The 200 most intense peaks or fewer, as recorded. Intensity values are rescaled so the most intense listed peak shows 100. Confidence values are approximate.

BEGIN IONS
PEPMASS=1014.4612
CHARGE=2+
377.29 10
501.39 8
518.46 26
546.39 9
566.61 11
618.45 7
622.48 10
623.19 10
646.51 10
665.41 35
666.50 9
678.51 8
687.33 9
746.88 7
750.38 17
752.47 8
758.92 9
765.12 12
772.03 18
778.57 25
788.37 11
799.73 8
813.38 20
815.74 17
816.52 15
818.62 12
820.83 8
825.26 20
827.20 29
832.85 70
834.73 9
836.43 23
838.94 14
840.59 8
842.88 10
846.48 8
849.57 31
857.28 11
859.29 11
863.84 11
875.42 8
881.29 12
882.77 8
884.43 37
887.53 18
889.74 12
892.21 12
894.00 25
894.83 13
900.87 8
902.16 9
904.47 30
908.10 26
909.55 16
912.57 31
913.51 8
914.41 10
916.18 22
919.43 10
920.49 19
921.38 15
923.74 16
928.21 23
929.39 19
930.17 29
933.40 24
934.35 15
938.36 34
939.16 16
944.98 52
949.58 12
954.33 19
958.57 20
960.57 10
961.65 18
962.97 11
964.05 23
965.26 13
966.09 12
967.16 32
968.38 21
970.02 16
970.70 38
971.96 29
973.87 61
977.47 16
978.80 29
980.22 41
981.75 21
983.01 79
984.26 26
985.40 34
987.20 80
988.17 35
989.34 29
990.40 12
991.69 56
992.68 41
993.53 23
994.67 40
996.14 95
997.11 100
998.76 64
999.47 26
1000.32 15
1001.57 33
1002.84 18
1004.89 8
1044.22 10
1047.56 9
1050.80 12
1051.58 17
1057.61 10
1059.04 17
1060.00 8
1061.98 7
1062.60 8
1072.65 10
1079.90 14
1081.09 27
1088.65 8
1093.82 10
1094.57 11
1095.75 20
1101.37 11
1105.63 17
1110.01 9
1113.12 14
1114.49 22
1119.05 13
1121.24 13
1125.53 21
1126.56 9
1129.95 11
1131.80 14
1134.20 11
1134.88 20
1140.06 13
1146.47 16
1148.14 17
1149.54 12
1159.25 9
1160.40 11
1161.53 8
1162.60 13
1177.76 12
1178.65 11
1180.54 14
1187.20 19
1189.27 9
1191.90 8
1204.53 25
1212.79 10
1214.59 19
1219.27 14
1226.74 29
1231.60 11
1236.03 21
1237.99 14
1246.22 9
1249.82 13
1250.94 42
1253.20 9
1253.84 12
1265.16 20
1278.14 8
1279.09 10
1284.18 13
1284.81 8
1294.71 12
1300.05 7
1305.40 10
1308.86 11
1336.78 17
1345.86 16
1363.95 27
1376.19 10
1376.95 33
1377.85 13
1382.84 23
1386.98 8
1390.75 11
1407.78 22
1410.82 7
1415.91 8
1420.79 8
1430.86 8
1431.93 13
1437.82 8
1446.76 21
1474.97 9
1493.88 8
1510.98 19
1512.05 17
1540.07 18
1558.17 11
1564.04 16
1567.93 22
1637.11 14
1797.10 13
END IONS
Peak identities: 518.46: y5, 618.45: a7, 646.51: b7, 665.41: y6, 666.50: y6 13C, 778.57: y7, 849.57: y8, 904.47: b9, 977.47: y9, 1051.58: b10, 1162.60: b11-NH3, 1253.84: y11, 1382.84: y12, 1493.88: b14-NH3, 1567.93: b15
Peptide: AVATGM(+15.99)VEEM(+15.99)QALFGNDGR - almost certain
Calculated mass: 2026.9088 Da
Share of listed intensity explained: 8%
Observed mass: 2026.908 Da

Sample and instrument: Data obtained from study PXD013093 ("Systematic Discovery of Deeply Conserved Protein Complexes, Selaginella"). The biological material was derived from Selaginella moellendorffii. The sample: run type: fraction series; material: green tissue; extract: native protein extract, size exclusion chromatography; fraction: SEC fraction 05. Enzymatic digestion was performed using trypsin. Which instrument? Orbitrap Fusion Lumos. The fragment scans are low resolution (about ±0.5 m/z).